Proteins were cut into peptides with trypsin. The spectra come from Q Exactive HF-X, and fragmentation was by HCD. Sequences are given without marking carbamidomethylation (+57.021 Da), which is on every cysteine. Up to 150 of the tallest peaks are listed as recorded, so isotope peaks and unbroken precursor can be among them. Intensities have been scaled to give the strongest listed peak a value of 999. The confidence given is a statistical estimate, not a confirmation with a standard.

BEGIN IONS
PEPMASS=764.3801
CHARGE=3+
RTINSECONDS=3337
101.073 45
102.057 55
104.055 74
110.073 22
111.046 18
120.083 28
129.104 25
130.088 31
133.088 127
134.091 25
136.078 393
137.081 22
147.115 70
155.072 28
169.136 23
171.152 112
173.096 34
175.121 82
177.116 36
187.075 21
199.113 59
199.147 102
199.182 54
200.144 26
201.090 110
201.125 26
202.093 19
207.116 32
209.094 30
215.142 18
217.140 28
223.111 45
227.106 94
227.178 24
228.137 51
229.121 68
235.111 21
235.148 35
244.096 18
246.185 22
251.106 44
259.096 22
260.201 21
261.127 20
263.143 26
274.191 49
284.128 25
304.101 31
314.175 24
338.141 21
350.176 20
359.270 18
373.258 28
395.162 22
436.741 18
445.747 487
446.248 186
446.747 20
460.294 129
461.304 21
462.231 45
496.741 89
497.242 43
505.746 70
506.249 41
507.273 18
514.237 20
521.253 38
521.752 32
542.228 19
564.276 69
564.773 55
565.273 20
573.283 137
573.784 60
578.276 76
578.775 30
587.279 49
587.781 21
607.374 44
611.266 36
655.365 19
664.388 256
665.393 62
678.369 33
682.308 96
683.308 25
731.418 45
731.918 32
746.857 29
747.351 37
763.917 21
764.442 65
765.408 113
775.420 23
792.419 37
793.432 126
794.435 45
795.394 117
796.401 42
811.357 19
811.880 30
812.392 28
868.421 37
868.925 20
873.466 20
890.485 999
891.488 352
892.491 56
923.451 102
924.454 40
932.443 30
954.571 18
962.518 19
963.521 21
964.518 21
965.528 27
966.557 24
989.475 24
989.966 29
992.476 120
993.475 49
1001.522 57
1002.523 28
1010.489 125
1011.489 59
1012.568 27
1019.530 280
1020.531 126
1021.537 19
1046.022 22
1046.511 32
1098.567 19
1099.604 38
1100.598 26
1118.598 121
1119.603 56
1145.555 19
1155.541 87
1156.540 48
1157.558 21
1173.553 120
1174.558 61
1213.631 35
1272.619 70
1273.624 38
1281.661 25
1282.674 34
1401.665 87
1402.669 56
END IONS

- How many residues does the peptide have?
  It has 21 residues.

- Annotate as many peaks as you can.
  175.121,y1 +R
274.191,y2 +V
373.258,y3 +V
460.294,y4 +S
664.388,y6 +GF
793.432,y7 +E
890.485,y8 +P
445.747,y8^2
1019.530,y9 +E
1118.598,y10 +V
1281.661,y11 +Y
304.101,b3 +MGD
611.266,b6 +IGH
682.308,b7 +A
795.394,b8 +I
923.451,b9 +Q
462.231,b9^2
1010.489,b10 +S
505.746,b10^2
1173.553,b11 +Y
587.279,b11^2
1272.619,b12 +V
1401.665,b13 +E
775.420,y7-H2O
873.466,y8-NH3
436.741,y8-H2O^2
1001.522,y9-H2O
992.476,b10-H2O
496.741,b10-H2O^2
1155.541,b11-H2O
578.276,b11-H2O^2
1145.555,a11
171.152,int VV-CO
187.075,int EG
199.113,int EP-CO
199.147,int VV
201.125,int DI-CO
207.116,int FS-CO
209.094,int EP-H2O
223.111,int SY-CO
227.106,int EP
229.121,int DI
235.111,int FS
235.148,int YV-CO
251.106,int SY
263.143,int YV
284.128,int PEG
350.176,int SYV
101.073,imm Q
102.057,imm E
104.055,imm M
110.073,imm H
120.083,imm F
136.078,imm Y
137.081,imm Y M+1
446.248,y8^2 M+1
446.747,y8^2 M+2
497.242,b10-H2O^2 M+1
506.249,b10^2 M+1
578.775,b11-H2O^2 M+1
587.781,b11^2 M+1
665.393,y6 M+1
683.308,b7 M+1
794.435,y7 M+1
796.401,b8 M+1
891.488,y8 M+1
892.491,y8 M+2
924.454,b9 M+1
993.475,b10-H2O M+1
1002.523,y9-H2O M+1
1011.489,b10 M+1
1020.531,y9 M+1
1021.537,y9 M+2
1119.603,y10 M+1
1156.540,b11-H2O M+1
1174.558,b11 M+1
1273.624,b12 M+1
1282.674,y11 M+1
1402.669,b13 M+1

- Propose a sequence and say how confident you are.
  MGDIGHAIQSYVEPEGFSVVR
P(correct): 0.90

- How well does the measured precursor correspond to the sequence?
  The error is +5.8 ppm relative to the theoretical m/z of 764.3757.

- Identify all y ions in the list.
  y1, y2, y3, y4, y6, y7, y8, y9, y10 and y11.

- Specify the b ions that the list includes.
  b3, b6, b7, b8, b9, b10, b11, b12 and b13.